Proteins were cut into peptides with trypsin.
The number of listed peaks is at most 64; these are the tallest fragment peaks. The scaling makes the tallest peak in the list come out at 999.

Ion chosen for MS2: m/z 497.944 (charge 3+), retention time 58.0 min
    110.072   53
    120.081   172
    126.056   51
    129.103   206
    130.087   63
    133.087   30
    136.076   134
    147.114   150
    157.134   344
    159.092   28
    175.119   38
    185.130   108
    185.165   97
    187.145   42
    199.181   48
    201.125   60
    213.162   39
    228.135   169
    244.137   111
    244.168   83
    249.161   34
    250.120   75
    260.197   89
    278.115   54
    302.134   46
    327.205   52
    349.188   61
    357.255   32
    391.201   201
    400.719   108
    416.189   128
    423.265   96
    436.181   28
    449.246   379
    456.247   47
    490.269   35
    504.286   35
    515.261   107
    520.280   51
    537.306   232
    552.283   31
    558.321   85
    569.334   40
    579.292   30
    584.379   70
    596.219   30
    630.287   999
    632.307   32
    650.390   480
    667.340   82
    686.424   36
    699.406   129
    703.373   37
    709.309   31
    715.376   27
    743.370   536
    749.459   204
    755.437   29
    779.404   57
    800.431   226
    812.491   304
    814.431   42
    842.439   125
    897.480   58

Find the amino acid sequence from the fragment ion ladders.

The precursor at m/z 497.944, charge 3+, has a neutral mass of 1490.810 Da.

y ions in order from the C-terminus, measured from water plus a proton (19.018):
y1 147.114: +128.096 = K
y2 260.197: +113.083 = L/I
y3 423.265: +163.068 = Y
y4 537.306: +114.041 = N
y5 650.390: +113.084 = L/I
y6 749.459: +99.069 = V
Going from the last y ion to the whole peptide (MH+): 742.36 = an unread stretch

b ions in order from the N-terminus, measured from a proton (1.007):
b? 416.189: +415.182 = an unread stretch
b? 515.261: +99.072 = V
b? 630.287: +115.026 = D
b? 743.370: +113.083 = L/I
b? 842.439: +99.069 = V

Sequence with mass gaps: [415.182]VDLVLNYLK. Any L could be I.

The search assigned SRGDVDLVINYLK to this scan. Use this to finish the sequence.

The gap of 415.182 is SRGD, calculated 415.182.
The whole peptide comes to 1490.809 Da, against 1490.810 measured.

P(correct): 0.99
Matched peaks:
mz,ion
147.114,y1
260.197,y2
423.265,y3
537.306,y4
650.390,y5
749.459,y6
416.189,b4
515.261,b5
630.287,b6
743.370,b7
842.439,b8
129.103,y1-H2O
130.087,y1-NH3
520.280,y4-NH3
715.376,a7
185.165,int(LV-CO)
213.162,int(LV)
228.135,int(IN)
250.120,int(NY-CO)
278.115,int(NY)
327.205,int(VIN)
391.201,int(INY)
490.269,int(VINY)
504.286,int(INYL)
136.076,immonium Y